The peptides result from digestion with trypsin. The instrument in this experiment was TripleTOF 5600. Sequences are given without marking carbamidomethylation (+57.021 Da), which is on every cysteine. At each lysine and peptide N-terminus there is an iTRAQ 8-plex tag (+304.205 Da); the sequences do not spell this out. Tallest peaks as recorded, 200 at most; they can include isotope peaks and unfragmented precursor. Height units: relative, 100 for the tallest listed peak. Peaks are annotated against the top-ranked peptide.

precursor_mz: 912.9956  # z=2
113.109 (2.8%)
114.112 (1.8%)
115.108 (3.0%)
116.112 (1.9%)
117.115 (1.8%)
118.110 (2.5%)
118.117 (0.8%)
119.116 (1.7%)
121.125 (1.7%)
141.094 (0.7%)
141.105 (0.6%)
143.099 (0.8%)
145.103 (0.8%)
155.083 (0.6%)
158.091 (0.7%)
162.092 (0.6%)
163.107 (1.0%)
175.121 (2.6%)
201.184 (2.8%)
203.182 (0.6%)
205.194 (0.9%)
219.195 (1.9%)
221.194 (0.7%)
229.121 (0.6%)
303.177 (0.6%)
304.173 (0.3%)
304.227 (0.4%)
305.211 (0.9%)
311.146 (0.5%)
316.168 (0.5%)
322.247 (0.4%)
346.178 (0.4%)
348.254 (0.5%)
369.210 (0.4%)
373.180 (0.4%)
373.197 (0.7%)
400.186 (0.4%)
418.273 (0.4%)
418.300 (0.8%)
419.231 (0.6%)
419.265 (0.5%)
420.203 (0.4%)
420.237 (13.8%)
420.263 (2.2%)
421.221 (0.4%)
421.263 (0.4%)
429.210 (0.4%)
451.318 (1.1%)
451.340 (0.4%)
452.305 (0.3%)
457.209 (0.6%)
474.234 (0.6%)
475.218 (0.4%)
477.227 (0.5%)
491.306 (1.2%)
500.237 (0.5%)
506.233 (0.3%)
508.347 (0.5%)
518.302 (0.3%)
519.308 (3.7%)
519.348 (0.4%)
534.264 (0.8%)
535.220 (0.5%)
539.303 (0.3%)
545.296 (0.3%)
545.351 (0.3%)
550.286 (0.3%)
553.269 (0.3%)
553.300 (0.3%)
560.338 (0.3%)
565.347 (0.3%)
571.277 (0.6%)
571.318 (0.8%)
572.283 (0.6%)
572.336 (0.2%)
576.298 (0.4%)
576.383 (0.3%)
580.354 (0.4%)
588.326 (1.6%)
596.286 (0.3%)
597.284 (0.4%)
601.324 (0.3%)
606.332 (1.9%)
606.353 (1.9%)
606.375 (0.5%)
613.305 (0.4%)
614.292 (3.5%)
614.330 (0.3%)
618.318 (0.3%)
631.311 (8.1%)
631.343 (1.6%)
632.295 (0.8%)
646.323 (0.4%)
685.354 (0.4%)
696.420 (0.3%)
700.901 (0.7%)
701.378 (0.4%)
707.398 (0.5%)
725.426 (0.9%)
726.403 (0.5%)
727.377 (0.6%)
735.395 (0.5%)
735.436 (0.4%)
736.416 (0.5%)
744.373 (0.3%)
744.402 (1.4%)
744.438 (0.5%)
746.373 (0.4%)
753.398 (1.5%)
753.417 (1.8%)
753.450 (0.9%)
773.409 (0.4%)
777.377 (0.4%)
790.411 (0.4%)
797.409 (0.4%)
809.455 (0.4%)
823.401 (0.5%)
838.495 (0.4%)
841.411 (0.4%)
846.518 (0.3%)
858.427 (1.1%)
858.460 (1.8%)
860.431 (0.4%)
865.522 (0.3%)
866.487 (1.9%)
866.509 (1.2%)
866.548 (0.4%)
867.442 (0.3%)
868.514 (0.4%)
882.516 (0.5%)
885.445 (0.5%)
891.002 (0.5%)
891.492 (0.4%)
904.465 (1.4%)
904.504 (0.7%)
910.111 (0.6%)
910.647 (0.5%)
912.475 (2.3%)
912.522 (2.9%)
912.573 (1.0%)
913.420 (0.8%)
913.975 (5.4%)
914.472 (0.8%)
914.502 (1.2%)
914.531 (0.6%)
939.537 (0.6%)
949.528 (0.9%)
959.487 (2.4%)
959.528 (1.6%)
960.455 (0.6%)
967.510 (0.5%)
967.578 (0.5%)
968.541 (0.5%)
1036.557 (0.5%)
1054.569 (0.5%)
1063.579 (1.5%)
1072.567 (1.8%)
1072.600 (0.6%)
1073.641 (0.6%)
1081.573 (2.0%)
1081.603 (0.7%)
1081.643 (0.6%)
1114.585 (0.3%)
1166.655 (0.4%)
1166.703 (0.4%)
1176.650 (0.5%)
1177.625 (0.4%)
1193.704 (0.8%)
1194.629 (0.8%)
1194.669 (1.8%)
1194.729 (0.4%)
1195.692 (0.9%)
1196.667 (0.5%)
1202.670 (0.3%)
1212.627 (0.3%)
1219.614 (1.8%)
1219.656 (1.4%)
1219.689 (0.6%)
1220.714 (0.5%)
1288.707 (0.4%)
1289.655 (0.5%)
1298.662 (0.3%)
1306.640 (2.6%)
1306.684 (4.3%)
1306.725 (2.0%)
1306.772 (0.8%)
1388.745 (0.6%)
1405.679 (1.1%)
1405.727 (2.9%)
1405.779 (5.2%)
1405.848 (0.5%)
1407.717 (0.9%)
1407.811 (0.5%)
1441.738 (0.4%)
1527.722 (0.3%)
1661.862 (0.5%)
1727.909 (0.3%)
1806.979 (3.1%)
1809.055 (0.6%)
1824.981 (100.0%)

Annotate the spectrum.
420.24 b_1; 631.31 y_6; 1306.68 y_12; 519.31 b_2; 614.29 y_6-NH3; 115.11 tag reporter; 1405.73 y_13; 113.11 tag reporter; 175.12 y_1; 118.11 tag reporter; 959.49 y_9; 1081.57 b_7; 116.11 tag reporter; 866.49 b_5; 606.33 b_3; 753.42 b_4; 1072.57 y_10; 114.11 tag reporter; 1194.67 b_8; 117.12 tag reporter; 119.12 tag reporter; 588.33 b_3-H2O; 1063.58 b_7-H2O; 1219.66 y_11; 744.40 y_7; 904.47 precursor-NH3^2; 491.31 a_2; 858.43 y_8; 305.21 whole tag; 949.53 b_6-H2O; 118.12 tag reporter; 534.26 y_5; 158.09 y_1-NH3; 727.38 y_7-NH3; 303.18 y_2; 1289.66 y_12-NH3; 735.40 b_4-H2O; 1054.57 y_10-H2O; 1176.65 b_8-H2O; 613.31 y_6-H2O; 841.41 y_8-NH3; 1177.63 b_8-NH3; 838.50 a_5; 373.18 y_3-NH3; 601.32 y_11-H2O^2

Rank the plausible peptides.
DVSFLTNLPGSSQR
Match probability: 0.99

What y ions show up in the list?
y1, y2, y5, y6, y7, y8, y9, y10, y11, y12 and y13.

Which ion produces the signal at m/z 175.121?
mz=175.121; ion=y_1; description=the last residue (R), charge 1+